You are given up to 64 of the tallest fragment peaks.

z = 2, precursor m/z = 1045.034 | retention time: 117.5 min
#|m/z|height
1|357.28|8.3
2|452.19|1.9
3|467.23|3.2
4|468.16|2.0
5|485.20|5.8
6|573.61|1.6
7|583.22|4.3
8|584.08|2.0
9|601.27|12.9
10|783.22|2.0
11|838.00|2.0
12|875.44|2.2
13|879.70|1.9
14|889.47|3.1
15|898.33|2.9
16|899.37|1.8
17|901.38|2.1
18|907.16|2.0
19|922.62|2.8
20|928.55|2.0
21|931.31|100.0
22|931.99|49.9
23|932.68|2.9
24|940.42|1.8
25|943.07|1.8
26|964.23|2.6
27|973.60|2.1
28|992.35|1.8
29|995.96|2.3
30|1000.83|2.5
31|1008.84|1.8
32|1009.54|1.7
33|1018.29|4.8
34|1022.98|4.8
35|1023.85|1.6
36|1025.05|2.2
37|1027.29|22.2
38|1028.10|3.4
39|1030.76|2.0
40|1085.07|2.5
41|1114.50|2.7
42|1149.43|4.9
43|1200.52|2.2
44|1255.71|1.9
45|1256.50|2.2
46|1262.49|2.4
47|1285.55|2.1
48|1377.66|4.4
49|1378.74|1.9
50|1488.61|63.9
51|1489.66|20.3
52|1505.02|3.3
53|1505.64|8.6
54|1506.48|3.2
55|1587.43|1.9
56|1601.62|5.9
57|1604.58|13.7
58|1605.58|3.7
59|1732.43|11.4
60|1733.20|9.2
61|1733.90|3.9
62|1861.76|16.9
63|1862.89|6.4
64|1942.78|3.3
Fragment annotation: 357.28 (y3); 485.20 (y4); 889.47 (y7); 1018.29 (y8); 1149.43 (y9); 1262.49 (y10); 1488.61 (y12); 1601.62 (y13); 1861.76 (y15); 931.31 (y15++); 601.27 (b5); 940.42 (b8); 1200.52 (b10); 1604.58 (b13); 1942.78 (b16); 467.23 (y4-H2O); 583.22 (b5-H2O); 1489.66 (y12 isotope); 1605.58 (b13 isotope); 1862.89 (y15 isotope)
Top hit: VQPYLPELMEC[Carbamidomethyl]MLQPLK
Posterior probability: 0.99
Not ruled out: none in contention
Molecular formula: C94H153N21O26S3
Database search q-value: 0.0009
Protein: Importin-4 (Ipo4, Q8VI75)
Residues: 473-489
Protein's organism: Mus musculus
Order not fixed by the main ion series: V1-Q2, P3-Y4, P6-E7, C11-L13, P15-L16

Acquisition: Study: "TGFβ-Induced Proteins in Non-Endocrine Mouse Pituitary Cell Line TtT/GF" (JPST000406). Sample: Mus musculus. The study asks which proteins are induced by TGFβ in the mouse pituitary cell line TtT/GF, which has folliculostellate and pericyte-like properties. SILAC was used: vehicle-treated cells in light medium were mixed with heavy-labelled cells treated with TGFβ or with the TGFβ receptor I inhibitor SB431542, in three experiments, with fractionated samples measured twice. The sample: strain: TtT/GF; material: cultured cells; silac mix: vehicle (light) and SB431542 TGFβ receptor I inhibitor (heavy); fraction: fraction 4. The digesting enzyme was trypsin. Run on LTQ Orbitrap. Low-resolution MS/MS; allow 0.5 m/z on fragment masses.